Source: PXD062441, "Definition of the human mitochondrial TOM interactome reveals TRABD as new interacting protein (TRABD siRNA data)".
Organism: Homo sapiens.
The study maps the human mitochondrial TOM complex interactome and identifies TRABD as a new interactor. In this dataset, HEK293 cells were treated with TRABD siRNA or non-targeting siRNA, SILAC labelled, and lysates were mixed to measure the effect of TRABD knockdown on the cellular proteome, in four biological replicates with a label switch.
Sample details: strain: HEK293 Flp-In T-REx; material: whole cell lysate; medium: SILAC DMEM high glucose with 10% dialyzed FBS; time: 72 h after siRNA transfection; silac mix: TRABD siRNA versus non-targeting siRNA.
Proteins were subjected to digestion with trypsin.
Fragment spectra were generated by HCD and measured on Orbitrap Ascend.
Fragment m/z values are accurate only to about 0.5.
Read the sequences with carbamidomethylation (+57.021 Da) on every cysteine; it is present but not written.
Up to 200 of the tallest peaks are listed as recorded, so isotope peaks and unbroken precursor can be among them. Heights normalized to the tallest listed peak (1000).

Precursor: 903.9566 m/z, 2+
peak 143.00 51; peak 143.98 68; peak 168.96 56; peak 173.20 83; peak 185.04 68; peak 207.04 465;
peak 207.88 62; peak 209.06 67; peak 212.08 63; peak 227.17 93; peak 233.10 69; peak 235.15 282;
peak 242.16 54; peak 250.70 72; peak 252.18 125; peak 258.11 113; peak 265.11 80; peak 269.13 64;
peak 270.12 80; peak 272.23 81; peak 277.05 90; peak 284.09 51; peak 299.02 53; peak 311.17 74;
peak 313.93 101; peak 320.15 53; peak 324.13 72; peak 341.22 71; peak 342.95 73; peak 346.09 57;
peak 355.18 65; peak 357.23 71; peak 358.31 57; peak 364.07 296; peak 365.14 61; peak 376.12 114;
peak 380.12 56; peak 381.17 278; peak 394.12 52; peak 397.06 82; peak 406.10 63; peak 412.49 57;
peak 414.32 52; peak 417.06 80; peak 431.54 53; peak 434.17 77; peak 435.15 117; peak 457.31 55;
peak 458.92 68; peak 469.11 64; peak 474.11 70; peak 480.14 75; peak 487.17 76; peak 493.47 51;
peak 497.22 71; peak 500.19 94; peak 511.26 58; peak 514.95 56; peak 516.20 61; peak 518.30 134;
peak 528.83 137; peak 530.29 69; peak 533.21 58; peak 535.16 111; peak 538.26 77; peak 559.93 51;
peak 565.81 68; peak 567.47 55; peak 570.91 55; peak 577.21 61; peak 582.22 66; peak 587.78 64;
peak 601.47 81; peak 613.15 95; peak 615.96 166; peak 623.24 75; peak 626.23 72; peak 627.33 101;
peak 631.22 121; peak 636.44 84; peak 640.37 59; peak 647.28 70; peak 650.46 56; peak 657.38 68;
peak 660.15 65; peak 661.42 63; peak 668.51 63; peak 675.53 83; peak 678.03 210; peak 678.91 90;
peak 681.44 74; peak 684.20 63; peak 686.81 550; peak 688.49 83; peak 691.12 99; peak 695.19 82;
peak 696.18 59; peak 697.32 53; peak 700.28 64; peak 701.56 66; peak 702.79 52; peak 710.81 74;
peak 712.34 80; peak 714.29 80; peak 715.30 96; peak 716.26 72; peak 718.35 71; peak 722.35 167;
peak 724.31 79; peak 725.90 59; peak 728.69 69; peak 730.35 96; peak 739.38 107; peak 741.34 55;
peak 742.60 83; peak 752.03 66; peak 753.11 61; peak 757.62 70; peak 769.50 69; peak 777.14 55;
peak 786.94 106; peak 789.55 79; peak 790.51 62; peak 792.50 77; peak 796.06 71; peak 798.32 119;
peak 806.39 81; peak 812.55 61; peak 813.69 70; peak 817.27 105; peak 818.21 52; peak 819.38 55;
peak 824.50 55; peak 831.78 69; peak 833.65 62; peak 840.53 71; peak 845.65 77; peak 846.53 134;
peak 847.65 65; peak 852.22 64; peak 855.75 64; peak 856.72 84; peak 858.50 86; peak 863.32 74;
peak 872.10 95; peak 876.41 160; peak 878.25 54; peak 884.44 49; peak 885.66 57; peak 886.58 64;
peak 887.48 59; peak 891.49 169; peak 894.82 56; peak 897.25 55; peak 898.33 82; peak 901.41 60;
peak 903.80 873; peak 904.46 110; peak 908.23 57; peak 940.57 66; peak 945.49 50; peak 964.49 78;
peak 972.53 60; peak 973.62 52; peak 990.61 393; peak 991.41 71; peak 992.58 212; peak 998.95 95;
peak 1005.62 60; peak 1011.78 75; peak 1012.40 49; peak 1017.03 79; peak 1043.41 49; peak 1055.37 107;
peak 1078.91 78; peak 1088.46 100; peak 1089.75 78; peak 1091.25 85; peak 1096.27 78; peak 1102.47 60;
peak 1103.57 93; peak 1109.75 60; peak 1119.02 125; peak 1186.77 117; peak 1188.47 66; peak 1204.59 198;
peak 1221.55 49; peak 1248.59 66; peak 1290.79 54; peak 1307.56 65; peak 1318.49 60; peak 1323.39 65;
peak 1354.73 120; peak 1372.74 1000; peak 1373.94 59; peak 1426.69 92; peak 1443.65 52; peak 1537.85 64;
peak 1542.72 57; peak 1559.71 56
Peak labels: 284.09 is y2 +EK(+8); 381.17 is y3 +P; 518.30 is y4 +H; 631.22 is y5 +L; 718.35 is y6 +S; 876.41 is y8 +SA; 990.61 is y9 +N; 1103.57 is y10 +I; 1204.59 is y11 +T; 1372.74 is y13 +PA; 686.81 is y13++; 1443.65 is y14 +A; 722.35 is y14++; 786.94 is y15++ +E; 235.15 is b2 +SF; 364.07 is b3 +E; 435.15 is b4 +A; 817.27 is b8; 1426.69 is b14; 500.19 is y4-H2O; 1354.73 is y13-H2O; 346.09 is b3-H2O; 417.06 is b4-H2O; 207.04 is a2; 365.14 is b3 isotope; 818.21 is b8 isotope; 991.41 is y9 isotope; 1373.94 is y13 isotope
Rank 1: SFEAPATINSASLHPEK(+8), probability 99%
Theoretical neutral mass: 1805.9039 Da; Explained intensity: 28%; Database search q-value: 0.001; Protein: Serine-threonine kinase receptor-associated protein (STRAP, Q9Y3F4); Position in protein: 219-235; Measured neutral mass: 1805.899 Da